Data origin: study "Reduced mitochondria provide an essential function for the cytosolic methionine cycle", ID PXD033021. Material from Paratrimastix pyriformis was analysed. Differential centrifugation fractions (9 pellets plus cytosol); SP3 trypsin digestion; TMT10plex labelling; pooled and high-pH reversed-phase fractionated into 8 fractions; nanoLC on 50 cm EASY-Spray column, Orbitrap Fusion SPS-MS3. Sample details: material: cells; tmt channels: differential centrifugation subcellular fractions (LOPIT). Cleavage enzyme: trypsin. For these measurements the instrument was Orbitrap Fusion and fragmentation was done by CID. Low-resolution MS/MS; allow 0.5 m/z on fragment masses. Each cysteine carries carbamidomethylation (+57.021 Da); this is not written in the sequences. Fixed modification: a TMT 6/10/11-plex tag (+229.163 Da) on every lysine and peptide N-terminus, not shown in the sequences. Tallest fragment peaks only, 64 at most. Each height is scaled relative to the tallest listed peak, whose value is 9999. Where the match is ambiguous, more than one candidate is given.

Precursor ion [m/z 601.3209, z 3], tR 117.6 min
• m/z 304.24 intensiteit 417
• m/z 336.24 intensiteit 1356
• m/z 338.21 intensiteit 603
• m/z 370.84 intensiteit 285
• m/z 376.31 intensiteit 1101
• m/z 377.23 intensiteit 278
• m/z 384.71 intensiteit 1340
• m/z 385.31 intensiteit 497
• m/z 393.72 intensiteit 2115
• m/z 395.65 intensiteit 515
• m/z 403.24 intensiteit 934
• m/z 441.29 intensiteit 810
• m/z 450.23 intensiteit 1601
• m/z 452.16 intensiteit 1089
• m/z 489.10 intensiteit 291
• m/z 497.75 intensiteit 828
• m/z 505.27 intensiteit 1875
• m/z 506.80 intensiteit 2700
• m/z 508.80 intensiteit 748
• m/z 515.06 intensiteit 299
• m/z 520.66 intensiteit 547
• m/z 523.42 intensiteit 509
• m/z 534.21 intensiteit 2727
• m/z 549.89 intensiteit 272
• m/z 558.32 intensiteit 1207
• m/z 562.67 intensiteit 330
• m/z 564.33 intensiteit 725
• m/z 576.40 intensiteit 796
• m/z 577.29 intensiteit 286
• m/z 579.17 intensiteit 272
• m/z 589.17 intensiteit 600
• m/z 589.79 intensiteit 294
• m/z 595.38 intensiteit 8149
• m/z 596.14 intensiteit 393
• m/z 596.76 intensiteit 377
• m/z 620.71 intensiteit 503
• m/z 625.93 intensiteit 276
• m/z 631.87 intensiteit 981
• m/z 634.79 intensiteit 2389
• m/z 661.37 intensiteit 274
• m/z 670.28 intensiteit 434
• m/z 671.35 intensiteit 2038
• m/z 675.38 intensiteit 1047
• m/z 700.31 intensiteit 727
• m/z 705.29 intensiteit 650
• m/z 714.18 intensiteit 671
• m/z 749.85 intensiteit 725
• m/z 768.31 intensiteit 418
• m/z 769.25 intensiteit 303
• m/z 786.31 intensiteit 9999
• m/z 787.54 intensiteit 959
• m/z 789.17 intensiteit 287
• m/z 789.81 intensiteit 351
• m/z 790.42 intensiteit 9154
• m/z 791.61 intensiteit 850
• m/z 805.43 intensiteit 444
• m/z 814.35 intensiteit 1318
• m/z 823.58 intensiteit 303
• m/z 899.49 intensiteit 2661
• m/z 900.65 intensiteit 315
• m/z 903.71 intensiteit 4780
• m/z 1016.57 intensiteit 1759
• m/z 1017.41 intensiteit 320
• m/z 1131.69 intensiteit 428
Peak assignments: 304.24 [y2 +ER]; 403.24 [y3 +V]; 534.21 [y4 +M]; 671.35 [y5 +H]; 336.24 [y5^2]; 786.31 [y6 +N(+0.98)]; 393.72 [y6^2]; 899.49 [y7 +L]; 450.23 [y7^2]; 506.80 [y8^2 +L]; 564.33 [y9^2 +D]; 505.27 [b3 +FAG]; 675.38 [b5 +VA]; 790.42 [b6 +D]; 1016.57 [b8 +LL]; 508.80 [b8^2]; 1131.69 [b9 +N(+0.98)]; 634.79 [b10^2 +H]; 700.31 [b11^2 +M]; 749.85 [b12^2 +V]; 814.35 [b13^2 +E]; 768.31 [y6-H2O]; 441.29 [y7-H2O^2]; 497.75 [y8-H2O^2]; 576.40 [a4]; 595.38 [prec-H2O^3]; 791.61 [b6+i]; 900.65 [y7+i]; 1017.41 [b8+i]
Proposed peptides:
- FAGVADLLN(+0.98)HMVER [0.99]
Elemental formula: C77[13C]4H129N20[15N]O23S
Share of listed intensity explained: 73%
Backbone bonds with an ion: 10 of 13
Taxon: Paratrimastix pyriformis